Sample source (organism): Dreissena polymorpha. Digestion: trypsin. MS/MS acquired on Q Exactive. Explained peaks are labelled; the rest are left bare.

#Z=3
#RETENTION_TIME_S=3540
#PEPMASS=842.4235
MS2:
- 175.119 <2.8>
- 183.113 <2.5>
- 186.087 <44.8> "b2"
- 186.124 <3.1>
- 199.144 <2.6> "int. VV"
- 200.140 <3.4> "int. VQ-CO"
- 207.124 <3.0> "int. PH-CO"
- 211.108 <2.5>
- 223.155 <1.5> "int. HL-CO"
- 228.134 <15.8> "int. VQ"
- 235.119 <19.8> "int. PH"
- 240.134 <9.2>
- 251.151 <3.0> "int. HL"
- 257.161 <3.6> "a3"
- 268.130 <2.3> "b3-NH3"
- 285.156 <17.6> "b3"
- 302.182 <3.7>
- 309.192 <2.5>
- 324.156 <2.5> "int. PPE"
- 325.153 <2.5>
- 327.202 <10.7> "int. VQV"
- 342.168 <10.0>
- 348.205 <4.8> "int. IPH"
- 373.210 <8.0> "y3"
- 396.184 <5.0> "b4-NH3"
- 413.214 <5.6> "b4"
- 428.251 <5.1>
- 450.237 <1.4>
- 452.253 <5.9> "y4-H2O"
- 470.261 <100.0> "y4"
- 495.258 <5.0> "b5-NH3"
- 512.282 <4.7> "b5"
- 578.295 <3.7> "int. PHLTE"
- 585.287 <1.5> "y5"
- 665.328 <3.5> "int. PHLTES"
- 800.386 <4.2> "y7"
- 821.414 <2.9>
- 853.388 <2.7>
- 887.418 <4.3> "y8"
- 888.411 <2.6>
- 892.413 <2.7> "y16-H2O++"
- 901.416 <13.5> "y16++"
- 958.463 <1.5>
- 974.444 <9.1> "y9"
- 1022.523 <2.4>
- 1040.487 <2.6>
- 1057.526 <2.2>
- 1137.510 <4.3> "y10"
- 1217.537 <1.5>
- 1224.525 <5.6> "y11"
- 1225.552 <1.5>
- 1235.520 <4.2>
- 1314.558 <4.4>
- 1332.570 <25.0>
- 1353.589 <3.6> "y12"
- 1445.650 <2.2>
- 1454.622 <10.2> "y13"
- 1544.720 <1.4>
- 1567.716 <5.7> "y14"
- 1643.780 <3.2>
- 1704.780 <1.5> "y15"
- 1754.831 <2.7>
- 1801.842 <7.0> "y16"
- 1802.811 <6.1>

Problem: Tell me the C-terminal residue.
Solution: K, lysine.

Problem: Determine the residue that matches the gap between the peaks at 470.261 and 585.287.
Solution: The observed gap, 115.026, agrees with the residue mass of aspartate (D), 115.027.

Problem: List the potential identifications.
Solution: ANVQVVIPHLTESYSSSQDPPEK [99%]

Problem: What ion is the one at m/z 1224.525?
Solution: mz=1224.525; ion=y11; description=the last 11 residues (SYSSSQDPPEK), charge 1+

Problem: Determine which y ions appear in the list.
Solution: y3, y4, y5, y7, y8, y9, y10, y11, y12, y13, y14, y15 and y16.

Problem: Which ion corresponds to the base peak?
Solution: At m/z 470.261: y4, corresponding to the last 4 residues (PPEK), charge 1+.